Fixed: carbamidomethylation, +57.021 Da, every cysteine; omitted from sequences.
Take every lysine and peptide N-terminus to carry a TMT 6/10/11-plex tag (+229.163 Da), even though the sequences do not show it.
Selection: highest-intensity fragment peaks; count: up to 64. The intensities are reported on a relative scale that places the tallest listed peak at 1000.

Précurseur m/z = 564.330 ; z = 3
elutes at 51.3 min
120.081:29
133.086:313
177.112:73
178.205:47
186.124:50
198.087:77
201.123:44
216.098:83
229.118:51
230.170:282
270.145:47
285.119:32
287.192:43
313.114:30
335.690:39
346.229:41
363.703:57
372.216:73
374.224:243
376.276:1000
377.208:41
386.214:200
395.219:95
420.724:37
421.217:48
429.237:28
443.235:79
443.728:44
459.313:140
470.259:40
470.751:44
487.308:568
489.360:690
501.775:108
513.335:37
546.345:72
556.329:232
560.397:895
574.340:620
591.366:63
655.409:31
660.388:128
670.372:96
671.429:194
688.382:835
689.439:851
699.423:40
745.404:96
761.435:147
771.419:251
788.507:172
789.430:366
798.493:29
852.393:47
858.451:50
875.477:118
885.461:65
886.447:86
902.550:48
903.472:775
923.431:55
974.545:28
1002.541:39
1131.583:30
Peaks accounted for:
198.087: internal NT-H2O
201.123: internal SL
216.098: internal NT
229.118: internal VE
230.170: intact tag
287.192: b1
346.229: a2
374.224: b2
376.276: y1
459.313: a3
487.308: b3
489.360: y2
546.345: a4
556.329: b4-H2O
560.397: y3
574.340: b4
660.388: a5
670.372: b5-H2O
671.429: y4-H2O
688.382: b5
689.439: y4
761.435: a6
771.419: b6-H2O
788.507: y5
789.430: b6
875.477: a7
885.461: b7-H2O
886.447: b7-NH3
902.550: y6
903.472: b7
974.545: a8
1002.541: b8
1131.583: b9
Putative IDs:
* GSLSNTNVEALK | 0.99
Mods: only the fixed ones
Formula: C67[13C]8H129N17[15N]2O24
Bond coverage: 11 of 11
From protein: Acetyl-coenzyme A thioesterase (Acot12, Q9DBK0)
Taxon: Mus musculus
Observed mass: 1689.968 Da
Order not fixed by the main ion series: none

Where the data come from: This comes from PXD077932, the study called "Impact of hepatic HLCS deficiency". The sample analysed here came from Mus musculus. Conditions of this sample: run type: fraction series; material: liver; genotype: Hlcs floxed; time: 24 h fasted; tmt mix: eGFP-injected control and iCre-injected Hlcs liver knockout; fraction: 3. Proteins were cut into peptides with trypsin. Instrument used: Orbitrap Fusion Lumos. Fragmentation used: HCD.